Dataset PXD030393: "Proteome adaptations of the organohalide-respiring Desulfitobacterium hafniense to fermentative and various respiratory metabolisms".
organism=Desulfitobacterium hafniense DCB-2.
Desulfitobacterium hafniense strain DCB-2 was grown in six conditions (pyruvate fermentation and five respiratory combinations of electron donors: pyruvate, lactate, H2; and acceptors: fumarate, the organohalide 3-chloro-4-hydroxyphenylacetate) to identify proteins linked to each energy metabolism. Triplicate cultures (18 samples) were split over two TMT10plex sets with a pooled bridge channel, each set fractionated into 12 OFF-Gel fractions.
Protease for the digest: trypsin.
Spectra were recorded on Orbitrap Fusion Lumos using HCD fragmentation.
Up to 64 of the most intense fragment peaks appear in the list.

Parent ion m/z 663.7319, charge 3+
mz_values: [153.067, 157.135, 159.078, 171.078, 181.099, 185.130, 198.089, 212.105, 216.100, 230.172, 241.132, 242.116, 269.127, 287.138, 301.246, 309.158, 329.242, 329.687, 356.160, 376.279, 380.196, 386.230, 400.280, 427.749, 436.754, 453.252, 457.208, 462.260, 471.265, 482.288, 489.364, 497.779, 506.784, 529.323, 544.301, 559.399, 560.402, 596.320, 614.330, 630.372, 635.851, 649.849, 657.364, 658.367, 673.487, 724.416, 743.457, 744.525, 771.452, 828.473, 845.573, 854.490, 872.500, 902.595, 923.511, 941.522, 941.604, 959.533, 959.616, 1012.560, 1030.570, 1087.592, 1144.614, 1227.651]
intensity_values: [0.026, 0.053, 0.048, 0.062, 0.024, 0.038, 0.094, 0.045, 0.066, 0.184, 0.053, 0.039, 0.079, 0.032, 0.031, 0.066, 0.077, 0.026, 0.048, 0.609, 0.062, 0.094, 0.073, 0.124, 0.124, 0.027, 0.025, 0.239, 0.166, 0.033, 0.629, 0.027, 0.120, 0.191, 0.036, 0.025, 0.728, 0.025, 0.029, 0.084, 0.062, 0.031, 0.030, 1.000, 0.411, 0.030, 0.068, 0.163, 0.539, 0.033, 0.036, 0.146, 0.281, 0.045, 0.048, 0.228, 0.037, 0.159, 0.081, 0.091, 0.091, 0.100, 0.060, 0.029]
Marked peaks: 376.279 y_1; 489.364 y_2; 560.402 y_3; 673.487 y_4; 744.525 y_5; 845.573 y_6; 902.595 y_7; 959.616 y_8; 329.242 b_1; 400.280 b_2; 529.323 b_3; 658.367 b_4; 771.452 b_5; 872.500 b_6; 959.533 b_7; 1030.570 b_8; 1087.592 b_9; 1144.614 b_10; 941.604 y_8-18; 854.490 b_6-18; 941.522 b_7-18; 1012.560 b_8-18; 1227.651 b_11-18; 301.246 a_1; 630.372 a_4; 743.457 a_5; 157.135 internal-AL-28; 159.078 internal-SA; 185.130 internal-AL; 198.089 internal-SAG-18; 216.100 internal-SAG; 287.138 internal-AGGT; 230.172 whole tag
Ranking:
* [+229.1629]-VAEEITSAGGTALAIK[+229.1629], probability 99%
Chemical formula: C82[13C]8H155N19[15N]2O28
Mass error: +9.0 ppm
Share of listed intensity explained: 78%
Protein match: Short-chain dehydrogenase/reductase SDR (Dhaf_2647, B8FW61)
Organism: Desulfitobacterium hafniense
Measured neutral mass: 1988.174 Da